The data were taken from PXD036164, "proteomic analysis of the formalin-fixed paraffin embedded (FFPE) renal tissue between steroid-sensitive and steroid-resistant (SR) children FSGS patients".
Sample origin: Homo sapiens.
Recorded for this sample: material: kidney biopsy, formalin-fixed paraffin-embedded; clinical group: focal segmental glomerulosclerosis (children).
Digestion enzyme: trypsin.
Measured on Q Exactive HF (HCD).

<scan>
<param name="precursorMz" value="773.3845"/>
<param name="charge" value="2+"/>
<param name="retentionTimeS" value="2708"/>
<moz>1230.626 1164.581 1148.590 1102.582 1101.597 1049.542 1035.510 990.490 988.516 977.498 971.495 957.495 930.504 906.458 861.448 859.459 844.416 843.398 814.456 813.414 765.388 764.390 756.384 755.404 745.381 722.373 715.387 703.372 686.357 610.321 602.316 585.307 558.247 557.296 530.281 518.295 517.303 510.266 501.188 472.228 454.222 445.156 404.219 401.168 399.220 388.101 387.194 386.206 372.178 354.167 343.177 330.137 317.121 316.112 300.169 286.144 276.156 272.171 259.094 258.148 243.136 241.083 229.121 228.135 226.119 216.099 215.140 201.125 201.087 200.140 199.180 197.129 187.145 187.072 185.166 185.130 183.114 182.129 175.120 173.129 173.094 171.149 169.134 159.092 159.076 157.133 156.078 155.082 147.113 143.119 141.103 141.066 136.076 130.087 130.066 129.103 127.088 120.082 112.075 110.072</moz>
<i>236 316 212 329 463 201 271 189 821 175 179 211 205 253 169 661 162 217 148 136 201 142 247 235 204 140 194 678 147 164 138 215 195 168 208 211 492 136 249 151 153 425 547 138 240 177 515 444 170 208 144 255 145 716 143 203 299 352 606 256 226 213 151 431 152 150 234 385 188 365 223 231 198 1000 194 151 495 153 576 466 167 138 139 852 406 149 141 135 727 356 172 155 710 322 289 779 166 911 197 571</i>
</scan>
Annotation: 147.113 is y(1) +K | 276.156 is y(2) +E | 404.219 is y(3) +Q | 517.303 is y(4) +I | 703.372 is y(5) +W | 859.459 is y(6) +K[Formyl] | 988.516 is y(7) +E | 1101.597 is y(8) +L | 1230.626 is y(9) +E | 187.072 is b(2) +DA | 316.112 is b(3) +E | 445.156 is b(4) +E | 558.247 is b(5) +L | 129.103 is y(1)-18 | 130.087 is y(1)-17 | 258.148 is y(2)-18 | 386.206 is y(3)-18 | 387.194 is y(3)-17 | 686.357 is y(5)-17 | 971.495 is y(7)-17 | 159.076 is a(2) | 354.167 is internal EEL-18 | 372.178 is internal EEL | 585.307 is internal LEK[Formyl]W | 159.092 is W immonium
Assignment: DAEELEK[Formyl]WIQEK - very likely, 90%
Precursor mass error: +12.0 ppm; Explained intensity: 39%; Backbone bonds with an ion: 10 of 11; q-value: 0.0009; Species: Homo sapiens; Neutral mass: 1544.754 Da